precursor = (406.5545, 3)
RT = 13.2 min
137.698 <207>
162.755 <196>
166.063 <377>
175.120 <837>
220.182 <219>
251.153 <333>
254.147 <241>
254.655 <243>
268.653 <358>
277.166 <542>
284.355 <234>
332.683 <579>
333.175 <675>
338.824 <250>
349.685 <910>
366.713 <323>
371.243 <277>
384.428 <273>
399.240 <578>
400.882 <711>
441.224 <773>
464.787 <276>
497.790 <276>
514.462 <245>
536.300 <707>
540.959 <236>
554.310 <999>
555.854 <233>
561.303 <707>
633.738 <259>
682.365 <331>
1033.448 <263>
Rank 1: RLEHQLHER (0.99)
Mods: none
Error: -0.7 ppm
Backbone bonds with an ion: 5 of 8
From protein: Sin3 histone deacetylase corepressor complex component SDS3 isoform X1 (LOC113508796, A0A7E5X3A2)
Protein's organism: Trichoplusia ni
Neutral mass: 1216.642 Da
Marked peaks: y1 at 175.120; y3 at 441.224; y4 at 554.310; y5 at 682.365; b3 at 399.240; b4 at 536.300; b4++ at 268.653; b5++ at 332.683; y5-NH3++ at 333.175; a3 at 371.243; precursor-NH3+++ at 400.882; LH internal at 251.153

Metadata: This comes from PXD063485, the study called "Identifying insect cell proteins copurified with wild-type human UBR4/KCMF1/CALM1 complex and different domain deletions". The sample analysed here came from Trichoplusia ni. Experimental condition: strain: High Five cells; material: purified recombinant human UBR4/KCMF1/CALM1 complex with copurified insect proteins; extract: HisTrap affinity and size-exclusion purification. Digestion of the proteins employed trypsin. Spectra were acquired by HCD fragmentation; the instrument was Orbitrap Exploris 480.